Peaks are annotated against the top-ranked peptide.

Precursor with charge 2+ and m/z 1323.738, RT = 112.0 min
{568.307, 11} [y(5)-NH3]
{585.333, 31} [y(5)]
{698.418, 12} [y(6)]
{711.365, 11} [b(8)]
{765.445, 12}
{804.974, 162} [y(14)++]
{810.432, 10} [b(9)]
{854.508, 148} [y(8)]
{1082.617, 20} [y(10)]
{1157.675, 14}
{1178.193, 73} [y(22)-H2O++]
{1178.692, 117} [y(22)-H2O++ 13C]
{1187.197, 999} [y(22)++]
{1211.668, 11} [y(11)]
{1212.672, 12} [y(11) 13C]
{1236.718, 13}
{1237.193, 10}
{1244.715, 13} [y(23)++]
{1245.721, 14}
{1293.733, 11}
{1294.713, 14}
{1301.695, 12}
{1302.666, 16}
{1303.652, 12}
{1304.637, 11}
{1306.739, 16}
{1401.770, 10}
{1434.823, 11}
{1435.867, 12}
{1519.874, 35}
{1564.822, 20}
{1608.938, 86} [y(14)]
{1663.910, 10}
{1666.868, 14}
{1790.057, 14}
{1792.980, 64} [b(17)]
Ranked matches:
1. ASDPAVVAVLDKLREVEGVIPALER, 0.90
Modifications: none
Chemical formula: C117H200N32O37
Intensity explained: 86%
Measured neutral mass: 2645.461 Da
Stretches of unproven order: A1-S2, P4-A8, L10-D11, K12-R14, V16-E17, G18-V19, P21-R25

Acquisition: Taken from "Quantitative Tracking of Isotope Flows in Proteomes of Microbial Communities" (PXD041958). Recorded for this sample: organism: acid mine drainage microbial community; material: biofilm; time: time point 0; setting: laboratory bioreactor, 40 °C, aerobic. Enzymatic digestion was performed using trypsin. Setup: LTQ Orbitrap Velos, CID.